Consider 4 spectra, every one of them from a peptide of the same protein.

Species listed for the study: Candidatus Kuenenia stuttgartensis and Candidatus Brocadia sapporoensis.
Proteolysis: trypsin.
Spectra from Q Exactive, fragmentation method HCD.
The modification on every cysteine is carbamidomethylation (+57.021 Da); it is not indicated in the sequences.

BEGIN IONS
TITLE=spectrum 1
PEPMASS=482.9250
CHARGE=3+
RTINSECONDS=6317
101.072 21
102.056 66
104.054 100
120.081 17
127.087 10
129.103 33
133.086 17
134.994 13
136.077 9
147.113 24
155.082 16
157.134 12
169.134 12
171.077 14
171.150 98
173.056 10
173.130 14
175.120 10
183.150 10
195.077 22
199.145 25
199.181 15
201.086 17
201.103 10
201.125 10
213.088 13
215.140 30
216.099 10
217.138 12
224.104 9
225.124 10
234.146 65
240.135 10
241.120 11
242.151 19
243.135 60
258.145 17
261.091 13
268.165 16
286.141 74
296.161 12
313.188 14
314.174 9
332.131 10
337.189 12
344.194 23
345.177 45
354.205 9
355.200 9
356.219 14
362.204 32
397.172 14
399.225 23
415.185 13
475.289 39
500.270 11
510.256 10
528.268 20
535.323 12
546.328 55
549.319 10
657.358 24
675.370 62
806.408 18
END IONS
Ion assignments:
| m/z | ion |
|---|---|
| 101.072 | imm Q |
| 102.056 | imm E |
| 104.054 | imm M |
| 129.103 | y1-18 |
| 147.113 | y1 |
| 173.056 | b2 |
| 201.086 | int EA |
| 215.140 | int LE-28 |
| 216.099 | int QS |
| 225.124 | int LE-18 |
| 234.146 | y2 |
| 242.151 | int LQ |
| 243.135 | int LE |
| 258.145 | a3 |
| 261.091 | int ME |
| 286.141 | b3 |
| 296.161 | int EAL-18 |
| 313.188 | int ALQ |
| 314.174 | int EAL |
| 332.131 | int MEA |
| 344.194 | y3-18 |
| 345.177 | y3-17 |
| 356.219 | int LLE |
| 362.204 | y3 |
| 399.225 | b4 |
| 475.289 | y4 |
| 500.270 | a5 |
| 510.256 | b5-18 |
| 528.268 | b5 |
| 546.328 | y5 |
| 657.358 | y6-18 |
| 675.370 | y6 |
| 806.408 | y7 |
Leading candidate: DGLLELMEALQSK
Posterior probability: 0.99
Next best: none close

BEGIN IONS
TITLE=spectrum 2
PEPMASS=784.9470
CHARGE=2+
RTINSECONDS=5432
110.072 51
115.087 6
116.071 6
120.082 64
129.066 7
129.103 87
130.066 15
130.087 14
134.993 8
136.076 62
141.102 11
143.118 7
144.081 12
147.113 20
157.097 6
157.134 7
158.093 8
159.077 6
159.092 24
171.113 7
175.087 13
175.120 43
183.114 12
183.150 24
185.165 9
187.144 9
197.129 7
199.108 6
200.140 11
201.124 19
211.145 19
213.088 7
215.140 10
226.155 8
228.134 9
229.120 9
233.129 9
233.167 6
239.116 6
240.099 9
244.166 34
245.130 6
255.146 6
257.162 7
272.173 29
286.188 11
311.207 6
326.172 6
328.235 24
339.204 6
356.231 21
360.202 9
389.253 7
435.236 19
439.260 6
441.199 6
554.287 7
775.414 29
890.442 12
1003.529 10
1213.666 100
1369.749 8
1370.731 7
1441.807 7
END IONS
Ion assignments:
| m/z | ion |
|---|---|
| 158.093 | y1-17 |
| 159.092 | imm W |
| 175.120 | y1 |
| 183.114 | b2-17 |
| 200.140 | b2 |
| 228.134 | int AGV |
| 257.162 | b3 |
| 328.235 | a4 |
| 339.204 | b4-17 |
| 356.231 | b4 |
| 389.253 | y3 |
| 439.260 | int PLLD |
| 775.414 | y6 |
| 890.442 | y7 |
| 1003.529 | y8 |
| 1213.666 | y10 |
| 1369.749 | y12 |
Leading candidate: KAGVPLLDWAETIR
Posterior probability: 0.99
Next best: none close

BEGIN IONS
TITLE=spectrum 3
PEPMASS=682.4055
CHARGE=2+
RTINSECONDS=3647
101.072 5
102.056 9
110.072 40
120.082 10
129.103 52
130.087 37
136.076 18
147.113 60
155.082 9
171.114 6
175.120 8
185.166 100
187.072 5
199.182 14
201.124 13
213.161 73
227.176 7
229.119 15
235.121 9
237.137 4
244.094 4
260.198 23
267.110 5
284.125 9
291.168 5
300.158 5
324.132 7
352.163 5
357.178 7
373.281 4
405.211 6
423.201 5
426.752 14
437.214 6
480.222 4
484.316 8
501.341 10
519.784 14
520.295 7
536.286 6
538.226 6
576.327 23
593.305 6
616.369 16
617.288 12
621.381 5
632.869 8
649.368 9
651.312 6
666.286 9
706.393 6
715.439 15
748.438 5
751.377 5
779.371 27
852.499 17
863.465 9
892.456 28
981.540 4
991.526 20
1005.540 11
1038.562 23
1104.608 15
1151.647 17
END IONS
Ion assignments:
| m/z | ion |
|---|---|
| 101.072 | imm Q |
| 102.056 | imm E |
| 110.072 | imm H |
| 129.103 | y1-18 |
| 130.087 | y1-17 |
| 147.113 | y1 |
| 171.114 | int LG |
| 185.166 | a2 |
| 187.072 | int GE |
| 199.182 | int LL-28 |
| 213.161 | b2 |
| 227.176 | int LL |
| 237.137 | int HV |
| 244.094 | int DQ |
| 260.198 | y2 |
| 267.110 | int EH |
| 300.158 | int LGE |
| 324.132 | int GEH |
| 352.163 | int HVD |
| 357.178 | int DQL |
| 373.281 | y3 |
| 423.201 | int GEHV |
| 426.752 | y7(2+) |
| 437.214 | int LGEH |
| 480.222 | int HVDQ |
| 484.316 | y4-17 |
| 501.341 | y4 |
| 519.784 | y9(2+) |
| 576.327 | y10(2+) |
| 616.369 | y5 |
| 632.869 | y11(2+) |
| 649.368 | b6 |
| 715.439 | y6 |
| 748.438 | b7 |
| 852.499 | y7 |
| 863.465 | b8 |
| 981.540 | y8 |
| 991.526 | b9 |
| 1038.562 | y9 |
| 1104.608 | b10 |
| 1151.647 | y10 |
Leading candidate: VLLGEHVDQLIK
Posterior probability: 0.99
Next best: none close

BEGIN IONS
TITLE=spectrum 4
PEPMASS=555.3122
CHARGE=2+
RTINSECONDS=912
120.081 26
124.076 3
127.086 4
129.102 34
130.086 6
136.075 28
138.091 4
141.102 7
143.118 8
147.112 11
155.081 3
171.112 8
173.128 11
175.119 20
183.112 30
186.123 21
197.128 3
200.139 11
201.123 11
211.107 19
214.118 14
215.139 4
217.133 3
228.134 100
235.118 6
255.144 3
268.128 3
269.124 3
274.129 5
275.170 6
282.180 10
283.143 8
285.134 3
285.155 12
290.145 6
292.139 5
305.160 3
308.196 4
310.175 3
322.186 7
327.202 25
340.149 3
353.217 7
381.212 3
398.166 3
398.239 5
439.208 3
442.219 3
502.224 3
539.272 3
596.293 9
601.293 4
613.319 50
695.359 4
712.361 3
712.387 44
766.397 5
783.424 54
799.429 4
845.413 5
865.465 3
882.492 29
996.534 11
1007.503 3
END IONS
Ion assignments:
| m/z | ion |
|---|---|
| 120.081 | imm F |
| 127.086 | int GP-28 |
| 143.118 | int VA-28 |
| 155.081 | int GP |
| 171.112 | int VA |
| 175.119 | y1 |
| 186.123 | int NV-28 |
| 200.139 | a2 |
| 211.107 | b2-17 |
| 214.118 | int NV |
| 228.134 | b2 |
| 235.118 | int PH |
| 285.134 | int HF |
| 285.155 | int NVA |
| 292.139 | int GPH |
| 305.160 | y2-17 |
| 310.175 | b3-17 |
| 322.186 | y2 |
| 327.202 | b3 |
| 381.212 | b4-17 |
| 398.239 | b4 |
| 439.208 | int GPHF |
| 442.219 | y3-17 |
| 539.272 | y4-17 |
| 596.293 | y5-17 |
| 613.319 | y5 |
| 695.359 | y6-17 |
| 712.387 | y6 |
| 766.397 | y7-17 |
| 783.424 | y7 |
| 865.465 | y8-17 |
| 882.492 | y8 |
| 996.534 | y9 |
Leading candidate: INVAVGPHFR
Posterior probability: 0.99
Next best: none close

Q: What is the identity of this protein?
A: Hemerythrin-like domain-containing protein (KsCSTR_01370, Q1PV08, Kuenenia stuttgartiensis).

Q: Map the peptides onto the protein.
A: DGLLELMEALQSK (19-31), INVAVGPHFR (43-52), VLLGEHVDQLIK (64-75), KAGVPLLDWAETIR (145-158).

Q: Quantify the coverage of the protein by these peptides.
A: 49 of 160 amino acid residues (31%).